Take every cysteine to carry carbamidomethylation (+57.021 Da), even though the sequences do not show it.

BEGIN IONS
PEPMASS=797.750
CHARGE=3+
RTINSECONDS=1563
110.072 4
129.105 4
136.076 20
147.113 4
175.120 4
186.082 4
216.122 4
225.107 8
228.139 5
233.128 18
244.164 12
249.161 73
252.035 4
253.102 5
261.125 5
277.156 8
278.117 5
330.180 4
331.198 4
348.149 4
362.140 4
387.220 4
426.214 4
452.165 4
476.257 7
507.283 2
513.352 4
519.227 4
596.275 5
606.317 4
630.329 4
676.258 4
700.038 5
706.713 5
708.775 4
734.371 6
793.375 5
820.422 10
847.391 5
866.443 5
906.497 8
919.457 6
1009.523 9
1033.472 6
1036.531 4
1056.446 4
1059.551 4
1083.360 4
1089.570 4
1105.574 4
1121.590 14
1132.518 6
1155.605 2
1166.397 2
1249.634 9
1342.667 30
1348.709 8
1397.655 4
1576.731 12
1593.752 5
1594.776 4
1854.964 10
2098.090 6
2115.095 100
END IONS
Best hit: YIPYSKPGHVQSQIELYGSPK
Confidence: almost certain
Could also be: n/a
Modifications: none
Theoretical neutral mass: 2390.2270 Da
Matched intensity: 62%
Bond coverage: 11 of 20
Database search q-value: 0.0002
Neutral mass: 2390.228 Da
Matched peaks:
- 110.072: imm. H
- 136.076: imm. Y
- 147.113: y(1)
- 233.128: PY-CO internal
- 244.164: y(2)
- 249.161: a(2)
- 261.125: PY internal
- 277.156: b(2)
- 331.198: y(3)
- 630.329: PYSKPG internal
- 734.371: b(13)-H2O 2+
- 820.422: y(15) 2+
- 906.497: y(8)
- 1009.523: y(18) 2+
- 1105.574: y(20)-H2O 2+
- 1121.590: y(10)
- 1249.634: y(11)
- 1348.709: y(12)
- 1854.964: y(17)
- 2098.090: y(19)-NH3
- 2115.095: y(19)

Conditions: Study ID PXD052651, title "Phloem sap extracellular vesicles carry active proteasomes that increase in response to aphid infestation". Sampled organism(s): Cucumis melo var. momordica. The sample: material: phloem sap extracellular vesicles. Proteolysis: trypsin. MS/MS acquired on TripleTOF 5600.